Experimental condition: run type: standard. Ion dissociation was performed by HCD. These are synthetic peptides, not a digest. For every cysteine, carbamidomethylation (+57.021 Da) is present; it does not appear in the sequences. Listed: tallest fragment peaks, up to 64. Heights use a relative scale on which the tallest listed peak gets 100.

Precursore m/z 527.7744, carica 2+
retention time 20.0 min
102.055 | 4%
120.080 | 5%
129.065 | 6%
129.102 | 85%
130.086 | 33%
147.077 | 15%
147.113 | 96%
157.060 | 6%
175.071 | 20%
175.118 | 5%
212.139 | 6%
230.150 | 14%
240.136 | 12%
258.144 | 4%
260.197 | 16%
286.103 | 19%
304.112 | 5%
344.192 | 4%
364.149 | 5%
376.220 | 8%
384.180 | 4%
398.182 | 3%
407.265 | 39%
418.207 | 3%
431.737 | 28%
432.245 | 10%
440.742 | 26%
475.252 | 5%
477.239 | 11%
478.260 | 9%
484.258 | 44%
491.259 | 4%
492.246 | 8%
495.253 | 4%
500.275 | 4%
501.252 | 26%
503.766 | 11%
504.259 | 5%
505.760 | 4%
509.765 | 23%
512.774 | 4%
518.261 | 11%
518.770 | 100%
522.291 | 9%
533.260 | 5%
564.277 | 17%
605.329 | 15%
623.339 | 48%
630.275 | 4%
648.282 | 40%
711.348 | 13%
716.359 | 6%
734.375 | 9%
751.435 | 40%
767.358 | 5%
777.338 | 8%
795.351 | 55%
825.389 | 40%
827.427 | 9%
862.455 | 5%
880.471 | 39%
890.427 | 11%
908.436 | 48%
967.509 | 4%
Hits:
1. SSEKTDFIK (99%)
Chemical formula: C46H75N11O17 | Precursor mass error: +0.0 ppm | Matched intensity: 79% | Bonds covered: 8 of 8
Matched peaks:
102.055 | 4% [imm. E]
120.080 | 5% [imm. F]
129.065 | 6% [none]
129.102 | 85% [y1-H2O]
130.086 | 33% [y1-NH3]
147.077 | 15% [a2]
147.113 | 96% [y1]
157.060 | 6% [b2-H2O]
175.071 | 20% [b2]
175.118 | 5% [none]
212.139 | 6% [int. KT-H2O]
230.150 | 14% [int. KT]
240.136 | 12% [int. EK-H2O]
258.144 | 4% [int. EK]
260.197 | 16% [y2]
286.103 | 19% [b3-H2O]
304.112 | 5% [b3]
344.192 | 4% [none]
364.149 | 5% [int. TDF]
376.220 | 8% [y6^2]
384.180 | 4% [none]
398.182 | 3% [b7^2]
407.265 | 39% [y3]
418.207 | 3% [none]
431.737 | 28% [y7-H2O^2]
432.245 | 10% [none]
440.742 | 26% [y7^2]
475.252 | 5% [y8-H2O^2]
477.239 | 11% [none]
478.260 | 9% [none]
484.258 | 44% [y8^2]
491.259 | 4% [none]
492.246 | 8% [int. KTDF]
495.253 | 4% [none]
500.275 | 4% [none]
501.252 | 26% [none]
503.766 | 11% [none]
504.259 | 5% [none]
505.760 | 4% [none]
509.765 | 23% [none]
512.774 | 4% [none]
518.261 | 11% [none]
518.770 | 100% [p-H2O^2]
522.291 | 9% [y4]
533.260 | 5% [b5]
564.277 | 17% [none]
605.329 | 15% [y5-H2O]
623.339 | 48% [y5]
630.275 | 4% [b6-H2O]
648.282 | 40% [b6]
711.348 | 13% [none]
716.359 | 6% [none]
734.375 | 9% [none]
751.435 | 40% [y6]
767.358 | 5% [a7]
777.338 | 8% [b7-H2O]
795.351 | 55% [b7]
825.389 | 40% [none]
827.427 | 9% [none]
862.455 | 5% [none]
880.471 | 39% [y7]
890.427 | 11% [b8-H2O]
908.436 | 48% [b8]
967.509 | 4% [y8]